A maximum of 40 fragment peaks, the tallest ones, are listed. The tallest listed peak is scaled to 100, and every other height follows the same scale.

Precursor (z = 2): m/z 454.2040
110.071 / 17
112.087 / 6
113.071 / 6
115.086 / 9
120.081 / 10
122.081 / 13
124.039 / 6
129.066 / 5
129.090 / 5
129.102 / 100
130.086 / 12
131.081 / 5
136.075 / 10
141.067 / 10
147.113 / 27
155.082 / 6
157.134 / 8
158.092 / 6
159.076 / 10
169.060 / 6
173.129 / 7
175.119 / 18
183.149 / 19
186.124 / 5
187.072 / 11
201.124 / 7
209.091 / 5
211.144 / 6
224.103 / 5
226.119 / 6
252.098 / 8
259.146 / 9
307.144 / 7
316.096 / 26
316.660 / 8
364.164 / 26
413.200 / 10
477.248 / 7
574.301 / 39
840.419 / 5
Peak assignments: 147.11 is y_1; 307.14 is y_2; 364.16 is y_3; 477.25 is y_4; 574.30 is y_5; 187.07 is b_2; 129.10 is y_1-H2O; 130.09 is y_1-NH3; 169.06 is b_2-H2O; 316.10 is b_3-H2O; 159.08 is a_2
Proposed sequence: EGM[Oxidation]PIGC[Carbamidomethyl]K
Confidence: 99%
PTMs: oxidation on M3 and carbamidomethylation on C7
Chemical formula: C36H62N10O13S2
Precursor mass error: -0.5 ppm
Intensity explained: 53%
Precursor neutral mass: 906.393 Da
Stretches of unproven order: E1-G2

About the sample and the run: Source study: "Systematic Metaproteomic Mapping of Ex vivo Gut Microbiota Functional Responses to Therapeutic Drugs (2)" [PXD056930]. enzyme=trypsin. Spectra were acquired by HCD fragmentation; the instrument was Orbitrap Exploris 480.